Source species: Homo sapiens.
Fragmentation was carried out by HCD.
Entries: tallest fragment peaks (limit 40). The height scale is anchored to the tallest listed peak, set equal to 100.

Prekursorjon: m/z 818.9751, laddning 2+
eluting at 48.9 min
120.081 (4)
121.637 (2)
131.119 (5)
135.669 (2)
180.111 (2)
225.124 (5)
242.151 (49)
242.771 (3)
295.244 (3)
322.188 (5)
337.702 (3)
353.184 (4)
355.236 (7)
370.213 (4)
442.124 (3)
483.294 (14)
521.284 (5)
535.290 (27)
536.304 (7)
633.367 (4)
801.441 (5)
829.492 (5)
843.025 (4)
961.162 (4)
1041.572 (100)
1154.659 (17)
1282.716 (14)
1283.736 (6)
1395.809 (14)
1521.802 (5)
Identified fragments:
829.492,y7
1041.572,y9 +PD
1154.659,y10 +L
1282.716,y11 +Q
1395.809,y12 +I
242.151,b2 +LQ
355.236,b3 +I
483.294,b4 +Q
225.124,b2-NH3
370.213,int. QIQ
Candidate sequences: {"LQIQLPDSVNQLLR": "90%"}
PTMs: none
Chemical formula: C72H125N21O22
Calculated mass: 1635.9308 Da
Precursor mass error: +3.0 ppm
Measured neutral mass: 1635.936 Da
Residues the ladder does not order: L1-Q2, P6-D7, S8-R14